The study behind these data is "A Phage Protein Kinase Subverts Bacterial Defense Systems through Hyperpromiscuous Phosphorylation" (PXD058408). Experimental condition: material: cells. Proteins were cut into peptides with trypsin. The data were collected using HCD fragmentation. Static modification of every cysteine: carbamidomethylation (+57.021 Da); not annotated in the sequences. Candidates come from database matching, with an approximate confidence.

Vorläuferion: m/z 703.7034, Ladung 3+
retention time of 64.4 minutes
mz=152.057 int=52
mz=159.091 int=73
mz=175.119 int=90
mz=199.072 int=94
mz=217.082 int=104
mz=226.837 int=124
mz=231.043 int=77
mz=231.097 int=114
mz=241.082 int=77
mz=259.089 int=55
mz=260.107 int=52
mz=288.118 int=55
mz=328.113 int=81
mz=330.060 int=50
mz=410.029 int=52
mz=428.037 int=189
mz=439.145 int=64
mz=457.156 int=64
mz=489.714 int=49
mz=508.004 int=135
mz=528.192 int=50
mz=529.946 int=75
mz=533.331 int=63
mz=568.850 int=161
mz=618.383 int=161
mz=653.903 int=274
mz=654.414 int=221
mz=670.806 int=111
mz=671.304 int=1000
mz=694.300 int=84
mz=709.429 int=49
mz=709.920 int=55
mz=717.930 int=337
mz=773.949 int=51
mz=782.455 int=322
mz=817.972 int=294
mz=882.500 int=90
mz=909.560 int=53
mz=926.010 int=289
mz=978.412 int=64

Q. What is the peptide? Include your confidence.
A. EESEAEQAVARPQVTVIPR
How sure: almost certain

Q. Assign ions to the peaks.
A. 175.119: y1, 199.072: int ES-H2O, 217.082: int ES, 231.097: a2, 241.082: b2-H2O, 288.118: int SEA, 328.113: b3-H2O, 457.156: b4-H2O, 528.192: b5-H2O, 533.331: y9++, 568.850: y10++, 618.383: y11++, 653.903: y12++, 717.930: y13++, 782.455: y14++, 817.972: y15++, 882.500: y16++, 909.560: y8, 926.010: y17++

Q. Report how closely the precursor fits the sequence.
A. Referenced to the computed m/z of 703.7027, the error is +1.0 ppm.